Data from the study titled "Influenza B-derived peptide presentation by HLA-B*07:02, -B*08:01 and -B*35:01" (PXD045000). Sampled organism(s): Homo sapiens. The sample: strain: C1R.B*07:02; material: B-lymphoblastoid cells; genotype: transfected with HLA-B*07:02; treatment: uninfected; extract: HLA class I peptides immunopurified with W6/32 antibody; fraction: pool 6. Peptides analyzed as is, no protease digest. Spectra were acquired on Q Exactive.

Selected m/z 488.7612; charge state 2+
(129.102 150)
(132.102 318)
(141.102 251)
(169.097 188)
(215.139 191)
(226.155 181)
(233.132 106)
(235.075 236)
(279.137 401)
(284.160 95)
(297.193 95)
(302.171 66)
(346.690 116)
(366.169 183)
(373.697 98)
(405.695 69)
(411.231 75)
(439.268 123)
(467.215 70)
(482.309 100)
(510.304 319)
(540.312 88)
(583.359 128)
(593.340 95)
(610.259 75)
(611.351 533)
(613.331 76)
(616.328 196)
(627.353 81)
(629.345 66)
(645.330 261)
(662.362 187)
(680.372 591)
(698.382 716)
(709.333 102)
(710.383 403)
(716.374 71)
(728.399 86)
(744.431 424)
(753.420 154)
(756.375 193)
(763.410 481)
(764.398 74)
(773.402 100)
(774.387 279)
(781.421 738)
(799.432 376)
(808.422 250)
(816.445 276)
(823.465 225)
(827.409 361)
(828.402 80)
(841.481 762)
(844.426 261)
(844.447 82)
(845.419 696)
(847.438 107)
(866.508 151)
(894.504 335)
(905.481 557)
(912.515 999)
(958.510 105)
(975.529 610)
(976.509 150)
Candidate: APKNVTSM[Oxidation]I
Chance of being right: 99%
Mass error: +2.0 ppm; Share of listed intensity explained: 51%; Bond coverage: 8 of 8; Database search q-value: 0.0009; Species: Homo sapiens; Stretches of unproven order: none
Marked peaks: 132.102 = y1; 141.102 = a2; 169.097 = b2; 215.139 = y2-CH4SO; 279.137 = y2; 297.193 = b3; 302.171 = y3-CH4SO; 366.169 = y3; 411.231 = b4; 439.268 = int PKNV; 467.215 = y4; 482.309 = a5; 510.304 = b5; 540.312 = int PKNVT; 583.359 = a6; 593.340 = b6-H2O; 611.351 = b6; 616.328 = y6-CH4SO; 680.372 = b7-H2O; 698.382 = b7; 781.421 = b8-CH4SO; 808.422 = y7; 827.409 = b8-H2O; 841.481 = y8-CH4SO; 845.419 = b8; 905.481 = y8; 976.509 = p